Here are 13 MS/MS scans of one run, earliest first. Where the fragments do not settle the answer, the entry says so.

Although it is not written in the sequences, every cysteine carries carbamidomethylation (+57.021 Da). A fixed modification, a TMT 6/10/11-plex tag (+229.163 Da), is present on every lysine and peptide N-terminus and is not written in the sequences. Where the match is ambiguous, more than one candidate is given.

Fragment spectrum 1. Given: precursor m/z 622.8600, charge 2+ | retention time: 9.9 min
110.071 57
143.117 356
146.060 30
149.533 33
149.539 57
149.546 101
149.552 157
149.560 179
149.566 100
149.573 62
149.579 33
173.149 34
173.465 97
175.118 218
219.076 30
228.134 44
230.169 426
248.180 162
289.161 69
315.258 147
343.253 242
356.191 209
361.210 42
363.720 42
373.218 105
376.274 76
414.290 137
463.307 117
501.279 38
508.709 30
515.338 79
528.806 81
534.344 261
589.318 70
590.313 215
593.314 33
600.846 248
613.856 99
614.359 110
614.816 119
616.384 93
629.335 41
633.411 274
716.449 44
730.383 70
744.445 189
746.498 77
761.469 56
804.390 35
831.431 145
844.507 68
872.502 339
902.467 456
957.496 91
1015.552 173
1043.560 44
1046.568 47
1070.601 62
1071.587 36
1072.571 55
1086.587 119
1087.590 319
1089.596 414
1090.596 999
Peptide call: LATTQQPTR (high)
Mods: only the fixed ones; Explained intensity: 37%; Bond coverage: 7 of 8; Peptide ends: one end was not made by the enzyme
Ion assignments: 175.118 is y1, 230.169 is whole tag, 315.258 is a1, 343.253 is b1, 356.191 is y3-NH3, 373.218 is y3, 414.290 is b2, 501.279 is y4, 515.338 is b3, 613.856 is precursor-H2O^2, 614.359 is precursor-H2O^2 13C, 616.384 is b4, 629.335 is y5, 716.449 is a5, 730.383 is y6, 744.445 is b5, 831.431 is y7, 844.507 is a6, 872.502 is b6, 902.467 is y8, 1070.601 is b8

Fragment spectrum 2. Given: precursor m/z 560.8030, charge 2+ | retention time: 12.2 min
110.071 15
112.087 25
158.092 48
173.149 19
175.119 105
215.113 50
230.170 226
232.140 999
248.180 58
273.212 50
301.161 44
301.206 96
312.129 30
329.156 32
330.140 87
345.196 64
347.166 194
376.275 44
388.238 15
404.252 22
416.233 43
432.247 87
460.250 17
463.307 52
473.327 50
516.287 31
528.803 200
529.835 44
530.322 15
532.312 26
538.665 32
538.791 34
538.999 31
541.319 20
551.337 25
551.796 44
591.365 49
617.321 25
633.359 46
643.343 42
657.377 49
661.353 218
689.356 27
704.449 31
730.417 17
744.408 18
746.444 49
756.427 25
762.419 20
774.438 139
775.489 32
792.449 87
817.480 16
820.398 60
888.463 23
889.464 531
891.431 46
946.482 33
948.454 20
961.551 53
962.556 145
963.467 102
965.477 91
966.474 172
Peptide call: AMQTLN[Deamidated]GR (high)
Mods: deamidation on N6; Explained intensity: 64%; Bond coverage: 6 of 7
Ion assignments: 112.087 is imm(R-NH3), 158.092 is y1-NH3, 175.119 is y1, 215.113 is y2-NH3, 230.170 is whole tag, 232.140 is y2, 273.212 is a1, 301.206 is b1, 329.156 is y3-H2O, 330.140 is y3-NH3, 347.166 is y3, 404.252 is a2, 432.247 is b2, 460.250 is y4, 532.312 is a3, 551.796 is precursor-H2O^2, 633.359 is a4, 643.343 is b4-H2O, 661.353 is b4, 689.356 is y6, 746.444 is a5, 756.427 is b5-H2O, 774.438 is b5, 820.398 is y7, 889.464 is b6, 946.482 is b7

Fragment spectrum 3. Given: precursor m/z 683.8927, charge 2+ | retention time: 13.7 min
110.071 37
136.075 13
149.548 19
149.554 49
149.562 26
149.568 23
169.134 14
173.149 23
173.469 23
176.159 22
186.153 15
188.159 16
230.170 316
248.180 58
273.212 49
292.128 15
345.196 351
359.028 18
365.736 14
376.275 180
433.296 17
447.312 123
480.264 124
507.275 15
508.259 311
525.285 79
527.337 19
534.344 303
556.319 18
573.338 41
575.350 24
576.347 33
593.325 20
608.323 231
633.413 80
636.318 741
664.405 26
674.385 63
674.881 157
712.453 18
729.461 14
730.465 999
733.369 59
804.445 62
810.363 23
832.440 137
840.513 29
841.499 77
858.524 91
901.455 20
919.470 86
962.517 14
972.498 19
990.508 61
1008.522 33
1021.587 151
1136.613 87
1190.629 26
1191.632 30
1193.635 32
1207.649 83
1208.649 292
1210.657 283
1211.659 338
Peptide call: DYQPVSAK as its M+1 isotope (high)
Mods: only the fixed ones; Explained intensity: 72%; Bond coverage: 7 of 7
Ion assignments: 136.075 is imm(Y), 230.170 is whole tag, 292.128 is YQ internal, 345.196 is b1, 365.736 is y5^2, 376.275 is y1, 447.312 is y2, 480.264 is a2, 508.259 is b2, 534.344 is y3, 608.323 is a3, 633.413 is y4, 636.318 is b3, 674.385 is precursor-H2O^2, 674.881 is precursor-NH3^2, 712.453 is y5-H2O, 730.465 is y5, 733.369 is b4, 804.445 is a5, 832.440 is b5, 840.513 is y6-H2O, 841.499 is y6-NH3, 858.524 is y6, 901.455 is b6-H2O, 919.470 is b6, 962.517 is a7, 972.498 is b7-H2O, 990.508 is b7, 1021.587 is y7

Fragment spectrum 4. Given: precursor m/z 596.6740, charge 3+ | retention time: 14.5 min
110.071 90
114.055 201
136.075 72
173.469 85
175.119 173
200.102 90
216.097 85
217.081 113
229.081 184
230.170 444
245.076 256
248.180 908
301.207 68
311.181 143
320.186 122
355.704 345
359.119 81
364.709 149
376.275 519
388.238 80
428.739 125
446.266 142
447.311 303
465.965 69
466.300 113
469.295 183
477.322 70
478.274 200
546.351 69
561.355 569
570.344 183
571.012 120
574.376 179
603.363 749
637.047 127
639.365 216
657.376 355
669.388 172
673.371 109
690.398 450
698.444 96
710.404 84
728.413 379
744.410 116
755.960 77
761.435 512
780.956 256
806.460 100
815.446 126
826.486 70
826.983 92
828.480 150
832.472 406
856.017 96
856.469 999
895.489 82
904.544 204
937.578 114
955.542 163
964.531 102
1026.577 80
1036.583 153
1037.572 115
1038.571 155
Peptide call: PAATSAQVAAENAK as its M+1 isotope (high)
Mods: only the fixed ones; Explained intensity: 48%; Bond coverage: 11 of 13
Ion assignments: 200.102 is AQ internal, 230.170 is whole tag, 376.275 is y1, 447.311 is y2, 469.295 is b3, 561.355 is y3, 570.344 is b4, 639.365 is b5-H2O, 657.376 is b5, 673.371 is y4-NH3, 690.398 is y4, 710.404 is b6-H2O, 728.413 is b6, 744.410 is y5-NH3, 761.435 is y5, 815.446 is y6-NH3, 828.480 is a7, 832.472 is y6, 856.469 is b7, 955.542 is b8, 1026.577 is b9

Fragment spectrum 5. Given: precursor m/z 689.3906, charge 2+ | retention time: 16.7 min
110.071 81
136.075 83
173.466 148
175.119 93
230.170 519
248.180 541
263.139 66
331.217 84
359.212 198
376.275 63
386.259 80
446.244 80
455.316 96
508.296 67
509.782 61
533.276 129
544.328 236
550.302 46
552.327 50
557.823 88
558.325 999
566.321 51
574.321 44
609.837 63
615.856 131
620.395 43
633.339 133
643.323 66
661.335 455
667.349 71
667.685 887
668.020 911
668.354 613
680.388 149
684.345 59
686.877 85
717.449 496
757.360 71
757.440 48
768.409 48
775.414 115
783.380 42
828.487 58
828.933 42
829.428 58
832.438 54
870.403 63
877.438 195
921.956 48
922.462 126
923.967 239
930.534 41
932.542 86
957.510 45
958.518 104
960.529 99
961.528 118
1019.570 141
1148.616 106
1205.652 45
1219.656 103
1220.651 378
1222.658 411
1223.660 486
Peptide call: ESSQPKPF (high)
Mods: only the fixed ones; Explained intensity: 32%; Bond coverage: 6 of 7; Peptide ends: one end was not made by the enzyme
Ion assignments: 230.170 is whole tag, 263.139 is y2, 331.217 is a1, 359.212 is b1, 446.244 is b2, 533.276 is b3, 558.325 is b6^2, 620.395 is y3, 633.339 is a4, 643.323 is b4-H2O, 661.335 is b4, 680.388 is precursor-H2O^2, 717.449 is y4, 828.487 is y5-NH3, 932.542 is y6, 1019.570 is y7

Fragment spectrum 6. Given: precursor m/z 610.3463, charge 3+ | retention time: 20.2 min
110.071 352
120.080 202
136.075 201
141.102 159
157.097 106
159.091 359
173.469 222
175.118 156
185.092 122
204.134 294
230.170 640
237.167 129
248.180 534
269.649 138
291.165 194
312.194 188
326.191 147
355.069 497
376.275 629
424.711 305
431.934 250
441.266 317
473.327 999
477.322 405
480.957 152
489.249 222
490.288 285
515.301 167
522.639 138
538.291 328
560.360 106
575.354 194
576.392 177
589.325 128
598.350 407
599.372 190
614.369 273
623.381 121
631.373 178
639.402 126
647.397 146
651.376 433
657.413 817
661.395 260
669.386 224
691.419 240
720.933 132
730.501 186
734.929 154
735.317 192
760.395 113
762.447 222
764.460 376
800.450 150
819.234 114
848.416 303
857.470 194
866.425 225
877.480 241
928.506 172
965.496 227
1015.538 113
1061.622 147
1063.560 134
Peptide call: HGNIIWN[Deamidated]ADVTK as its M+2 isotope (fairly high)
Mods: deamidation on N7; Explained intensity: 30%; Bond coverage: 9 of 11
Ion assignments: 110.071 is imm(H), 159.091 is imm(W), 230.170 is whole tag, 269.649 is b3^2, 326.191 is b4^2, 376.275 is y1, 477.322 is y2, 538.291 is b3, 576.392 is y3, 623.381 is a4, 651.376 is b4, 691.419 is y4, 762.447 is y5, 764.460 is b5, 877.480 is y6, 1063.560 is y7

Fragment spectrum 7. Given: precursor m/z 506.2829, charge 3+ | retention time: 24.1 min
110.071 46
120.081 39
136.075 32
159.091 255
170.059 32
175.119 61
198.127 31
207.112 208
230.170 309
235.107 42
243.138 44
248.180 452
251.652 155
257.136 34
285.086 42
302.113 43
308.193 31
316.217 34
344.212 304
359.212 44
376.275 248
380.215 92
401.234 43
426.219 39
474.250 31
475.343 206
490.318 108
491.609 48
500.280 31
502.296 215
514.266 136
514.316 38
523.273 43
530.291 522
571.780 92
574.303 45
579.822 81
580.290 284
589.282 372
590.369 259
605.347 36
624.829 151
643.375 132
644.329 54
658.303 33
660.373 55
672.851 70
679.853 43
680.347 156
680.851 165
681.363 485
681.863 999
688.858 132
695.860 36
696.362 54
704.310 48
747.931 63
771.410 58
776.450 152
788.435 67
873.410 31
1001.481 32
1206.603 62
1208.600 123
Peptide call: not identified

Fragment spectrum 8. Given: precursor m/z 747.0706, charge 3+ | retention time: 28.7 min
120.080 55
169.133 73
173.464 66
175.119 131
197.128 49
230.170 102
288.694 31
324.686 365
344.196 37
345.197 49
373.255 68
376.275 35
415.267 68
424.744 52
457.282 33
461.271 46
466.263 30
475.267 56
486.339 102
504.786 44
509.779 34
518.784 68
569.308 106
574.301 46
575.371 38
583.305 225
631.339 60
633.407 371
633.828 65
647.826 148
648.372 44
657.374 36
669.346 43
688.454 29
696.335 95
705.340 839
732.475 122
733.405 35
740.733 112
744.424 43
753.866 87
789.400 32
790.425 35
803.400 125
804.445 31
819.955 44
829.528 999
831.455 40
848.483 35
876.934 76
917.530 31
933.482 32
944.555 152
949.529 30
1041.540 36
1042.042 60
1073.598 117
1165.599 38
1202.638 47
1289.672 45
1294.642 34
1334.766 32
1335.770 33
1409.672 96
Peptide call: RFDLSTSEEDPVFIVVR as its M+1 isotope (high)
Mods: only the fixed ones; Explained intensity: 85%; Bond coverage: 12 of 16
Ion assignments: 120.080 is imm(F), 169.133 is PV-CO internal, 175.119 is y1, 197.128 is PV internal, 230.170 is whole tag, 324.686 is b3^2, 344.196 is PVF internal, 373.255 is y3, 415.267 is y7^2, 424.744 is b5^2, 457.282 is PVFI internal, 466.263 is b6-H2O^2, 475.267 is b6^2, 486.339 is y4, 509.779 is b7-H2O^2, 518.784 is b7^2, 574.301 is b8-H2O^2, 583.305 is b8^2, 631.339 is b3-NH3, 633.407 is y5, 647.826 is b9^2, 648.372 is b3, 696.335 is b10-H2O^2, 705.340 is b10^2, 732.475 is y6, 740.733 is precursor-H2O^3, 744.424 is b4-NH3, 753.866 is b11^2, 803.400 is b12^2, 829.528 is y7, 831.455 is b5-NH3, 848.483 is b5, 876.934 is b13^2, 933.482 is b14^2, 944.555 is y8, 949.529 is b6, 1073.598 is y9, 1165.599 is b8, 1202.638 is y10, 1289.672 is y11, 1294.642 is b9, 1409.672 is b10

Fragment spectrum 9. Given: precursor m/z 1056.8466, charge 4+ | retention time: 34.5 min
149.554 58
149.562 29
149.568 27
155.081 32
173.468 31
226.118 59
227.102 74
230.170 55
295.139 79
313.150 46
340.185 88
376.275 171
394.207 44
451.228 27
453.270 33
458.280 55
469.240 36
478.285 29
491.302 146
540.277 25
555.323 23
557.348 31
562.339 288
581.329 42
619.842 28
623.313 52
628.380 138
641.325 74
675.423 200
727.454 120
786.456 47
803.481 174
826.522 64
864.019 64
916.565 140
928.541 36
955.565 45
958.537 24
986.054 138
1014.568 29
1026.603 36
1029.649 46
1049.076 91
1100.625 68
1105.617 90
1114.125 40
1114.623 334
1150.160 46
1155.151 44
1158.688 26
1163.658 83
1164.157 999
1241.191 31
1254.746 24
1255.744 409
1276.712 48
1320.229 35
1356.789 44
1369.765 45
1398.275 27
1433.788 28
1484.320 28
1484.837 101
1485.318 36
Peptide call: LDVAVVEATEIKEDGSIVPGASVGATPELLQLADK as its M+2 isotope (high)
Mods: only the fixed ones; Explained intensity: 85%; Bond coverage: 29 of 34
Ion assignments: 155.081 is PG internal, 226.118 is PGA internal, 227.102 is PE internal, 230.170 is whole tag, 313.150 is PGAS internal, 340.185 is PEL internal, 376.275 is y1, 453.270 is PELL internal, 458.280 is b2, 469.240 is PGASVG internal, 491.302 is y2, 557.348 is b3, 562.339 is y3, 581.329 is PELLQ internal, 628.380 is b4, 675.423 is y4, 727.454 is b5, 786.456 is y5-NH3, 803.481 is y5, 826.522 is b6, 864.019 is b12^2, 916.565 is y6, 928.541 is b13^2, 955.565 is b7, 986.054 is b14^2, 1014.568 is b15^2, 1026.603 is b8, 1029.649 is y7, 1049.076 is b16-H2O^2, 1105.617 is b17-H2O^2, 1114.623 is b17^2, 1155.151 is b18-H2O^2, 1158.688 is y8, 1164.157 is b18^2, 1241.191 is b20^2, 1255.744 is y9, 1276.712 is b21^2, 1320.229 is b22^2, 1356.789 is y10, 1369.765 is b11, 1398.275 is b24^2, 1433.788 is b25^2, 1484.320 is b26^2, 1484.837 is y12

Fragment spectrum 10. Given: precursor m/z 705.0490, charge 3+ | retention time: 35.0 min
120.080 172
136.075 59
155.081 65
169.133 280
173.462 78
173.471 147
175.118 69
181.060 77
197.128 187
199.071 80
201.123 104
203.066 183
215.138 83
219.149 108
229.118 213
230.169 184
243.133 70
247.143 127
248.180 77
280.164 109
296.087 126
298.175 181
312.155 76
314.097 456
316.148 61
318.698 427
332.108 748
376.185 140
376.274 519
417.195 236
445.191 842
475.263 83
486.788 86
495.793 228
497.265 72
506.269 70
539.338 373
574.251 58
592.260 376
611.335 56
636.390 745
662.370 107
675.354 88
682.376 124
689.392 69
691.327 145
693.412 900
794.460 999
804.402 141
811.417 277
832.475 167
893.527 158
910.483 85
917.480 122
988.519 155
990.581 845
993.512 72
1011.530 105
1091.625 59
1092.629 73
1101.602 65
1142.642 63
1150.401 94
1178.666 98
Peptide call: FYAAEVTLALEYLHSR as its M+1 isotope (fairly high)
Mods: only the fixed ones; Explained intensity: 13%; Bond coverage: 10 of 15
Ion assignments: 120.080 is imm(F), 136.075 is imm(Y), 175.118 is y1, 230.169 is whole tag, 611.335 is b3, 675.354 is y5, 682.376 is b4, 804.402 is y6, 811.417 is b5, 910.483 is b6, 917.480 is y7, 988.519 is y8, 993.512 is b7-H2O, 1011.530 is b7, 1101.602 is y9

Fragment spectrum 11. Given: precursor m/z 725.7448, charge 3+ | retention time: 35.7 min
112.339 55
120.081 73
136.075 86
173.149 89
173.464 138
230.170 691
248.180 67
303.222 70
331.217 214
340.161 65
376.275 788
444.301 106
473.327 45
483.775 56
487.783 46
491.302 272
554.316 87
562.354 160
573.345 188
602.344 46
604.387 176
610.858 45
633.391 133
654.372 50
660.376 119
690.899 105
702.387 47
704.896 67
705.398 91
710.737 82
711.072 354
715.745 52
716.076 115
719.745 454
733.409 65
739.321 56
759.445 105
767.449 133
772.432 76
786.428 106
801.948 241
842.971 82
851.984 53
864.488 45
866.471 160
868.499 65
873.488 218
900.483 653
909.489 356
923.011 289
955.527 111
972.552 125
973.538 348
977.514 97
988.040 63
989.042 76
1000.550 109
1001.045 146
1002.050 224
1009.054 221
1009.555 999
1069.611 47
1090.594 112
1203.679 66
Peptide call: not identified

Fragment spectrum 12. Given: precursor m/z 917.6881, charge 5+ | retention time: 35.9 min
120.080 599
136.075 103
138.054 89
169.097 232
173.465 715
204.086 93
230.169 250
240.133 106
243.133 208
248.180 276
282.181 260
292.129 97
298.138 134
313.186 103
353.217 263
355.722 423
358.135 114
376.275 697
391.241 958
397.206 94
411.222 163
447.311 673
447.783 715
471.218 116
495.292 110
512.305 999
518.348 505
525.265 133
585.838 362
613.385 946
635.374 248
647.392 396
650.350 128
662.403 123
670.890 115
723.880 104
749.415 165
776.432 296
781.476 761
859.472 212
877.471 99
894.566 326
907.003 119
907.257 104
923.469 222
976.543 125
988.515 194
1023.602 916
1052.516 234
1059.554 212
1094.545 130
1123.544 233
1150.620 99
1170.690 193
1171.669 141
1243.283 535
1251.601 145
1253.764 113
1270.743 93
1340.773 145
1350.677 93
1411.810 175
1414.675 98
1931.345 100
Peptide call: LVGNPALEFVAAPALAPAEVQVDQNLLAQYQAEM[Oxidation]EEAAK as its M+1 isotope (fairly high)
Mods: oxidation on M34; Explained intensity: 58%; Bond coverage: 16 of 38
Ion assignments: 120.080 is imm(F), 136.075 is imm(Y), 169.097 is PA internal, 230.169 is whole tag, 240.133 is AAP internal, 243.133 is LE internal, 282.181 is PAL internal, 292.129 is QY internal, 298.138 is PAE internal, 313.186 is LAQ internal, 353.217 is APAL internal, 358.135 is DQN internal, 376.275 is y1, 397.206 is PAEV internal, 411.222 is PALE internal, 447.311 is y2, 471.218 is QVDQ internal, 518.348 is y3, 525.265 is PAEVQ internal, 613.385 is b4, 647.392 is y4, 776.432 is y5, 781.476 is b6, 859.472 is y6-CH4SO, 894.566 is b7, 923.469 is y6, 988.515 is y7-CH4SO, 1023.602 is b8, 1052.516 is y7, 1059.554 is y8-CH4SO, 1123.544 is y8, 1251.601 is y9, 1340.773 is b11, 1350.677 is y10-CH4SO, 1411.810 is b12, 1414.675 is y10

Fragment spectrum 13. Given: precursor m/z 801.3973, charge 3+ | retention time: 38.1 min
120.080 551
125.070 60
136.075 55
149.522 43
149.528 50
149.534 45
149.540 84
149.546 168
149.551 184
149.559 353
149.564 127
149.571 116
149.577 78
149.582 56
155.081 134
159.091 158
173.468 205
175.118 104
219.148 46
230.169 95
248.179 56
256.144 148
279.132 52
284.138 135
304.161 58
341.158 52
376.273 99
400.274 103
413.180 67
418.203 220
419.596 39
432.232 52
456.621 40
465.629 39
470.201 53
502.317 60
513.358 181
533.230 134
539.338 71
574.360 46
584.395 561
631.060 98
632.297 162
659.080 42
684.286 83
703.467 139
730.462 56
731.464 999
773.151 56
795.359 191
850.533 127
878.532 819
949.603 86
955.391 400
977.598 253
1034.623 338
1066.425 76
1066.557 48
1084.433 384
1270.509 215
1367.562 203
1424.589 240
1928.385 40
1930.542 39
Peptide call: GLLAFFVGPWECYVDNER as its M+1 isotope (high)
Mods: only the fixed ones; Explained intensity: 75%; Bond coverage: 16 of 17
Ion assignments: 120.080 is imm(F), 136.075 is imm(Y), 155.081 is GP internal, 159.091 is imm(W), 175.118 is y1, 230.169 is whole tag, 256.144 is PW-CO internal, 284.138 is PW internal, 304.161 is y2, 341.158 is GPW internal, 400.274 is b2, 413.180 is PWE internal, 418.203 is y3, 470.201 is GPWE internal, 513.358 is b3, 533.230 is y4, 584.395 is b4, 632.297 is y5, 684.286 is y10^2, 703.467 is a5, 731.464 is b5, 795.359 is y6, 850.533 is a6, 878.532 is b6, 949.603 is a7, 955.391 is y7, 977.598 is b7, 1034.623 is b8, 1066.425 is y8-H2O, 1084.433 is y8, 1270.509 is y9, 1367.562 is y10, 1424.589 is y11

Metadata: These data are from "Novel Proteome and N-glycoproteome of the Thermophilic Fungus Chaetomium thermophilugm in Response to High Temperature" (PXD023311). Sample from Thermochaetoides thermophila. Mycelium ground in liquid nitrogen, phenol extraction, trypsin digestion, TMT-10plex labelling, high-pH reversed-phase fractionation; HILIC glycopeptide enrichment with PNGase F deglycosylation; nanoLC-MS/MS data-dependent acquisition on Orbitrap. Recorded for this sample: strain: CGMCC 3.17990; material: mycelium; medium: CCM medium; time: 3 days growth; temperature: 30, 50 and 55 °C mixed in one TMT set; fraction: 18. Proteolysis was carried out with trypsin. Instrument and fragmentation method: Q Exactive Plus, HCD.